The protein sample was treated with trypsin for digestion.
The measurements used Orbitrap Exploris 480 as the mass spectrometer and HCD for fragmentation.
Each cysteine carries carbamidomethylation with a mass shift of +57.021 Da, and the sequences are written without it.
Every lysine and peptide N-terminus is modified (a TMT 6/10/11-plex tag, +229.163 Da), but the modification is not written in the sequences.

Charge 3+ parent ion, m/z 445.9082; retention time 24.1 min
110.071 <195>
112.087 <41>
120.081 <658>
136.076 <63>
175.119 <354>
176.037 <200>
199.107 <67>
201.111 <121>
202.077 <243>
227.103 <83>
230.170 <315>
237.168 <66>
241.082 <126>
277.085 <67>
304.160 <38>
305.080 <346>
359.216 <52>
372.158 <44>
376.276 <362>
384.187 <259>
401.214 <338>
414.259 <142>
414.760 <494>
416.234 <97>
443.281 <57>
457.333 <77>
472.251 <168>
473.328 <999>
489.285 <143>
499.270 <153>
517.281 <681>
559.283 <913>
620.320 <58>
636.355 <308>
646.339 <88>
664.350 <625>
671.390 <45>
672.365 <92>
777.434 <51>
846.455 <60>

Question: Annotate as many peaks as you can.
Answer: 112.087 [immonium R-NH3] | 120.081 [immonium F] | 175.119 [y1] | 199.107 [int PE-CO] | 201.111 [y3²⁺] | 227.103 [int PE] | 230.170 [tag ion] | 304.160 [y2] | 359.216 [b1] | 384.187 [y3-NH3] | 401.214 [y3] | 416.234 [b2] | 472.251 [y4] | 489.285 [a3] | 499.270 [b3-H2O] | 517.281 [b3] | 559.283 [y5] | 636.355 [a4] | 646.339 [b4-H2O] | 664.350 [b4] | 672.365 [y6] | 777.434 [b5] | 846.455 [b6-H2O]

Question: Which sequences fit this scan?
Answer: EGTFISAPER
Probability correct: 0.99

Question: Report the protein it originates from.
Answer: Small ribosomal subunit protein uS4 (rpsD, A0A0N0IVD3, Chryseobacterium indologenes), residues 175 to 184.